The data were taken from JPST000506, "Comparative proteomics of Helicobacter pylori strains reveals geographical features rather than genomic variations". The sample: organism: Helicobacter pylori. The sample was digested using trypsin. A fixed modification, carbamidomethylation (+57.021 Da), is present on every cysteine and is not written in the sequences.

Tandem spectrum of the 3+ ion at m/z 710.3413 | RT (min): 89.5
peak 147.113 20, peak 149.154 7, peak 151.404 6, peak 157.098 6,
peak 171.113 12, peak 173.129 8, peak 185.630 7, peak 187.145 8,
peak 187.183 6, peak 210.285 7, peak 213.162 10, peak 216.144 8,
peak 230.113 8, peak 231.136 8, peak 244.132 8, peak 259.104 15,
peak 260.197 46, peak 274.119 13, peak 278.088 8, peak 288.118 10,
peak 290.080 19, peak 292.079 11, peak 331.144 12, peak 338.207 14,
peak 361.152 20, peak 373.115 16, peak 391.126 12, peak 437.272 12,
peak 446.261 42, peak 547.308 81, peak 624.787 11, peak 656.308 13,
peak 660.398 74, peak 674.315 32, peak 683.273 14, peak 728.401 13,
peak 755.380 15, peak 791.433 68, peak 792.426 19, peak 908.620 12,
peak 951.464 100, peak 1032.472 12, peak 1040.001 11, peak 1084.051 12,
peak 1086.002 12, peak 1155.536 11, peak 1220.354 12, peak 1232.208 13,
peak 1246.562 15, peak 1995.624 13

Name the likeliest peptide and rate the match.
VACETLVSNGFCMITGELK
Reliability: high

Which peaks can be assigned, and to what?
147.11,y1
171.11,b2
213.16,LV internal
259.10,SNG internal
260.20,y2
288.12,TGE internal
290.08,CE internal
292.08,CM internal
331.14,b3
373.12,CET-18 internal
391.13,CET internal
446.26,y4
547.31,y5
656.31,b6-18
660.40,y6
674.32,b6
755.38,b7-18
791.43,y7
792.43,y7+i
951.46,y8

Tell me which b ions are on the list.
b2, b3 and b6.

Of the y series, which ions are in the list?
y1, y2, y4, y5, y6, y7 and y8.

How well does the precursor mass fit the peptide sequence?
The mass error is +0.8 ppm, as the calculated m/z is 710.3407.

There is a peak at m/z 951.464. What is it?
At m/z 951.464 the ion is y8, which denotes the last 8 residues (CMITGELK), charge 1+.